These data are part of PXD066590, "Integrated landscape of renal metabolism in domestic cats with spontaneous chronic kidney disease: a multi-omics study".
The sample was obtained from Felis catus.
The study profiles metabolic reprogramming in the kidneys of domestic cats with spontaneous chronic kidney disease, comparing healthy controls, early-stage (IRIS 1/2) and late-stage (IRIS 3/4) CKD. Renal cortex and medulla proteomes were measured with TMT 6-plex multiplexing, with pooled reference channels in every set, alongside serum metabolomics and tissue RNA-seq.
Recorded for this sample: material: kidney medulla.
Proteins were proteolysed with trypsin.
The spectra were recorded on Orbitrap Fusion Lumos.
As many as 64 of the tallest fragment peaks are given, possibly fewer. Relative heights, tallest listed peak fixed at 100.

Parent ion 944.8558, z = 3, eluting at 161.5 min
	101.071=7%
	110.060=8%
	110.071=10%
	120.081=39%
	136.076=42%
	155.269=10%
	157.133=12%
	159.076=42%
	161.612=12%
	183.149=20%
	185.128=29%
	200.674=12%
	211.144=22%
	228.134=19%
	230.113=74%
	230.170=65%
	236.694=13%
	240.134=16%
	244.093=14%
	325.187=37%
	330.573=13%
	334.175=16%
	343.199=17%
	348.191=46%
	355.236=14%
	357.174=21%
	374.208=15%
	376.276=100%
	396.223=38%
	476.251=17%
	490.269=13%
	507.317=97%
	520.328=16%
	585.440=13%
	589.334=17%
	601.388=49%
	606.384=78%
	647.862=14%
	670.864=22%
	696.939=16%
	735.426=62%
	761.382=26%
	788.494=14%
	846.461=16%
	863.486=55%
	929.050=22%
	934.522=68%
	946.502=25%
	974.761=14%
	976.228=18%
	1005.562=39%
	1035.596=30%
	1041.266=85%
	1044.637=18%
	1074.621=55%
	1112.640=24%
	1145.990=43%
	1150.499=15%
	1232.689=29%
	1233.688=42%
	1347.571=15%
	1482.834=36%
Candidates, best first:
  LAYVAAGDLAPINAFIGGLAAQEVMK[+229.1629]	90%
Elemental formula: C127[13C]4H211N30[15N]O36S | Calculated monoisotopic mass: 2831.5458 Da | Precursor mass error: -0.1 ppm | Matched intensity: 54% | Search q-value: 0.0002 | Precursor neutral mass: 2831.546 Da | Residues the ladder does not order: L1-A2, V4-A6, G7-D8, L9-I16, G17-L19
Annotation:
101.071: immonium Q
120.081: immonium F
136.076: immonium Y
157.133: a2
185.128: b2
228.134: IGG internal
230.170: tag ion
244.093: AGD internal
325.187: PIN internal
334.175: AYV internal
348.191: b3
357.174: QEV internal
376.276: y1
396.223: APIN internal
507.317: y2
589.334: b6
606.384: y3
735.426: y4
761.382: b8
846.461: y5-NH3
863.486: y5
934.522: y6
1005.562: y7
1232.689: y10
1233.688: y10 13C